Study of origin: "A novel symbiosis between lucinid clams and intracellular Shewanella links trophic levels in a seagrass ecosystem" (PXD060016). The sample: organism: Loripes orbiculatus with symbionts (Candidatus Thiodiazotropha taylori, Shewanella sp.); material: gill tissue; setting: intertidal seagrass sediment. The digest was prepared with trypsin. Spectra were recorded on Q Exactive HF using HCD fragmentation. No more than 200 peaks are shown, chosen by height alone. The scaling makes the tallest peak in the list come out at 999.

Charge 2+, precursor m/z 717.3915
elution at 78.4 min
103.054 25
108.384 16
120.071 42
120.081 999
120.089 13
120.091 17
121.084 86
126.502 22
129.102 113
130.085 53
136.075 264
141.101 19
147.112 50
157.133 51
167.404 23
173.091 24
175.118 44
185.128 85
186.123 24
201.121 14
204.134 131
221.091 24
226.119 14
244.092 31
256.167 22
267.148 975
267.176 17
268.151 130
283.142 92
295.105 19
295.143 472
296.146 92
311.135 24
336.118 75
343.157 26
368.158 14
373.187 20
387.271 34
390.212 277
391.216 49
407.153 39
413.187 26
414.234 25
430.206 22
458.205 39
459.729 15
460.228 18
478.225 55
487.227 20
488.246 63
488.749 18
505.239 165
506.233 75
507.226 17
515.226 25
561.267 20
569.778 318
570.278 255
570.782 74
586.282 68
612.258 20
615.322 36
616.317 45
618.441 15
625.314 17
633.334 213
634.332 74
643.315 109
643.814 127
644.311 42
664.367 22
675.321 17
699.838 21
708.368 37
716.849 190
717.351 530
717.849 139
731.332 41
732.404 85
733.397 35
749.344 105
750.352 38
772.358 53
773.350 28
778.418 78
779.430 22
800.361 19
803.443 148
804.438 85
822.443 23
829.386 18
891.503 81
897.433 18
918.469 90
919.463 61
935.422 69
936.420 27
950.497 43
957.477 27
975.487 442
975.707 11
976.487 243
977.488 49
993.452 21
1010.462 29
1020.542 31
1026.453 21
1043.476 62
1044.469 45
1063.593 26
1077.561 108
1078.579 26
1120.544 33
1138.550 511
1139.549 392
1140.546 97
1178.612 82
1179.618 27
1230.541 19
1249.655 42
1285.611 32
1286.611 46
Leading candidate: LAATGEINNYLVR (good, 90%)
Elemental formula: C63H104N18O20; Error: +0.7 ppm; Explained intensity: 9%; Protein match: Cytochrome C (JAZ07_03745, A0A9E4N291); Residues: 198-210; Residues whose order the peaks leave open: L1-A2, N9-Y10, L11-V12
Identified fragments:
136.08 → imm. Y
1077.56 → y9
185.13 → b2
1178.61 → y10
891.50 → y7
778.42 → y6
157.13 → a2
616.32 → y11-H2O(2+)
175.12 → y1
1249.66 → y11
387.27 → y3
1020.54 → y8
1179.62 → y10 13C
414.23 → b5
664.37 → y5
256.17 → b3